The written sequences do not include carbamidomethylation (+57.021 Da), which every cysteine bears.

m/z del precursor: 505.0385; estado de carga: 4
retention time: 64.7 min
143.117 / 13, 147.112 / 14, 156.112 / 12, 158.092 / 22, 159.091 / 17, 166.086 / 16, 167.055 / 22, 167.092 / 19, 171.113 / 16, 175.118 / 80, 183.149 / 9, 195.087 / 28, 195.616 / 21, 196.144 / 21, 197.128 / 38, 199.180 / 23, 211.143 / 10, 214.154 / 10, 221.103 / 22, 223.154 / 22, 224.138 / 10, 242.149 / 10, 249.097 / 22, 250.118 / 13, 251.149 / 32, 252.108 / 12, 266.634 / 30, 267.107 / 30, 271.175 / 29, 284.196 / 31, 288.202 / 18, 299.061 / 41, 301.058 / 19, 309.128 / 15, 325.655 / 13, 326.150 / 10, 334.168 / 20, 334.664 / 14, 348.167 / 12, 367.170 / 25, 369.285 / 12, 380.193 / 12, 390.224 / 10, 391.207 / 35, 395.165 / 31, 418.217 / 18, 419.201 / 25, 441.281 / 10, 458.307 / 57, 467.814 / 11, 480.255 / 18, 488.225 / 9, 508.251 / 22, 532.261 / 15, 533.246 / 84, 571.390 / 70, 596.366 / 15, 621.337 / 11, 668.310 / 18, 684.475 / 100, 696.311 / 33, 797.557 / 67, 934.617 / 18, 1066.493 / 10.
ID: QLGHNYIGAEHLLLGLLR
Probability correct: 99%
Also possible: n/a
Elemental formula: C92H149N27O24
Calculated monoisotopic mass: 2016.1269 Da
Cleavages seen: 9 of 17
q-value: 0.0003
Residues the ladder does not order: Q1-L2, G3-I7, G8-E10, G15-L16
Peak identities: 143.117 (internal-LG-CO) | 158.092 (y1-NH3+) | 167.092 (internal-GH-CO) | 171.113 (internal-LG) | 175.118 (y1+) | 195.087 (internal-GH) | 214.154 (a2+) | 223.154 (internal-HL-CO) | 224.138 (b2-H2O+) | 242.149 (b2+) | 249.097 (internal-EH-H2O) | 251.149 (internal-HL) | 252.108 (internal-HN) | 266.634 (b5-H2O++) | 267.107 (internal-EH) | 271.175 (a3+) | 284.196 (internal-LLG) | 288.202 (y2+) | 309.128 (internal-GHN) | 348.167 (b6-H2O++) | 380.193 (internal-EHL) | 395.165 (internal-GAEH) | 418.217 (b4-H2O+) | 419.201 (b4-NH3+) | 441.281 (y4-NH3+) | 458.307 (y4+) | 467.814 (y8++) | 532.261 (b5-H2O+) | 533.246 (b5-NH3+) | 571.390 (y5+) | 596.366 (y11++) | 684.475 (y6+) | 696.311 (b6-NH3+) | 797.557 (y7+) | 934.617 (y8+) | 1066.493 (b10-NH3+)

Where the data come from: enzyme=trypsin. Precursors were fragmented using HCD.